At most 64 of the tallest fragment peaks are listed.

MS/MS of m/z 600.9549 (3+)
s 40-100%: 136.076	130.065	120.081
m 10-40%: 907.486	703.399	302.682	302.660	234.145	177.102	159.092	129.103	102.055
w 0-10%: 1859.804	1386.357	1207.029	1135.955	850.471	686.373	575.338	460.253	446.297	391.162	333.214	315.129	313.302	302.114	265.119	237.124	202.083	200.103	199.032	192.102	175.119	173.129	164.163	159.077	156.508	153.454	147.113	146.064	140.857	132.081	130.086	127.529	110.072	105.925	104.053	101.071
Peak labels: 147.113: y1 +K; 234.145: y2 +S; 333.214: y3 +V; 446.297: y4 +L; 575.338: y5 +E; 703.399: y6 +Q; 850.471: y7 +F; 907.486: y8 +G; 265.119: b2 +YT; 129.103: y1-H2O; 130.086: y1-NH3; 686.373: y6-NH3; 237.124: a2; 200.103: internal AQ; 302.114: internal DW; 315.129: internal AQD; 101.071: immonium Q; 102.055: immonium E; 120.081: immonium F; 136.076: immonium Y; 159.092: immonium W
Best hit: YTAQDWEGFQELVSK
Estimated probability: 0.99
Molecular formula: C82H117N19O27 | Error: +3.5 ppm | Share of listed intensity explained: 61% | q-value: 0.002

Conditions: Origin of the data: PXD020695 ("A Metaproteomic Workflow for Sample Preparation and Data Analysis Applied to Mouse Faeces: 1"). Conditions of this sample: organism: mouse gut metagenome; material: faeces. Peptides were generated by digestion with trypsin. MS instrument: Q Exactive HF | fragmentation: HCD.